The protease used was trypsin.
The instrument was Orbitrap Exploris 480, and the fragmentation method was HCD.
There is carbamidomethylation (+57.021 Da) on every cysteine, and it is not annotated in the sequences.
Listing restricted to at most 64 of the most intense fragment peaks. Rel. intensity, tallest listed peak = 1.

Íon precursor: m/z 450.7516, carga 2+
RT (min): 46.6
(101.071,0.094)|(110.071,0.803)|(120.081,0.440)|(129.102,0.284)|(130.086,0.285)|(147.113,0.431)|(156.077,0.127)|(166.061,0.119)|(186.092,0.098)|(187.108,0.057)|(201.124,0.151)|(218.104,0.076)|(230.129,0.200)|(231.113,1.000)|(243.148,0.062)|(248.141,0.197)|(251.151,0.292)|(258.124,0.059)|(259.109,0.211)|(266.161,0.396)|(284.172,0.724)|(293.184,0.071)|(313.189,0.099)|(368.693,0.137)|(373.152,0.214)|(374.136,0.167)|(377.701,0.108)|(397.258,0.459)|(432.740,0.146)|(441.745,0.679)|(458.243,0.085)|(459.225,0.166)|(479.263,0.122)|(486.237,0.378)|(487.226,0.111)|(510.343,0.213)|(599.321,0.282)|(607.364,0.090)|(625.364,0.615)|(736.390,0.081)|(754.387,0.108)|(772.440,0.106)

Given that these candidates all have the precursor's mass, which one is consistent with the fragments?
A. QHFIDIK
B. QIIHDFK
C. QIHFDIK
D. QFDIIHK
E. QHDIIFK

D = QFDIIHK.

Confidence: confident
What each peak is: 101.071 -> a(1)+ | 110.071 -> imm. H | 120.081 -> imm. F | 129.102 -> y(1)-H2O+ | 130.086 -> y(1)-NH3+ | 147.113 -> y(1)+ | 248.141 -> a(2)+ | 251.151 -> int IH | 258.124 -> b(2)-H2O+ | 259.109 -> b(2)-NH3+ | 266.161 -> y(2)-H2O+ | 284.172 -> y(2)+ | 313.189 -> y(5)++ | 368.693 -> b(6)-H2O++ | 373.152 -> b(3)-H2O+ | 374.136 -> b(3)-NH3+ | 377.701 -> b(6)++ | 397.258 -> y(3)+ | 441.745 -> prec-H2O++ | 479.263 -> int DIIH | 486.237 -> b(4)-H2O+ | 487.226 -> b(4)-NH3+ | 510.343 -> y(4)+ | 599.321 -> b(5)-H2O+ | 607.364 -> y(5)-H2O+ | 625.364 -> y(5)+ | 736.390 -> b(6)-H2O+ | 754.387 -> b(6)+ | 772.440 -> y(6)+